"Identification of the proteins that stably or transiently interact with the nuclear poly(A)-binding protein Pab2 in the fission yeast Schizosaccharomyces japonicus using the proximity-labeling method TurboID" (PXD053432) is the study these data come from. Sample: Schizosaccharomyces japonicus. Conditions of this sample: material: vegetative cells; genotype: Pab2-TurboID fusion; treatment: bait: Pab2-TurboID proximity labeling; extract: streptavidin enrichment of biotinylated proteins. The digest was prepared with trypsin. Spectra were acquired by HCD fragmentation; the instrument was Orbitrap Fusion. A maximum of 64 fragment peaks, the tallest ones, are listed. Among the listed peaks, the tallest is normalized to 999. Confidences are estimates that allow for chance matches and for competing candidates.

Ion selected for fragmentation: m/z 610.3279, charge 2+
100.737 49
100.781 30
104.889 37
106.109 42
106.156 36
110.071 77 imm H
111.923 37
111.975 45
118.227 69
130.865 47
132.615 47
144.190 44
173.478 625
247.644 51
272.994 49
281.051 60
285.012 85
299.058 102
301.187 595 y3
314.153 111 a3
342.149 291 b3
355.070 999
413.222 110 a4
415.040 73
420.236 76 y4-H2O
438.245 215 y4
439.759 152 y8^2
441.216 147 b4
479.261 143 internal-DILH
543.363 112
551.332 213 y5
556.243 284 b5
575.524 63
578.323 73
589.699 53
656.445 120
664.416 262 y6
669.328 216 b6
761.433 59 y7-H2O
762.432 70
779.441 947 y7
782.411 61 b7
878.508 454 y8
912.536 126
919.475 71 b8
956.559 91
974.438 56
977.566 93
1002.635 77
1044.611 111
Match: [Gln->pyro-Glu]-QMVVDILHPGK [high, 99%]
Modifications: cyclisation to pyroglutamate on the N-terminus
Formula: C55H90N14O15S
Calculated mass: 1218.6431 Da
Precursor mass error: -1.5 ppm
Bonds covered: 6 of 10
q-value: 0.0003
Protein: 40S ribosomal protein S24 (rps24b, B6JVQ3)
Protein positions: 22-32
Precursor neutral mass: 1218.641 Da
Residues the ladder does not order: Q1-V3, P9-K11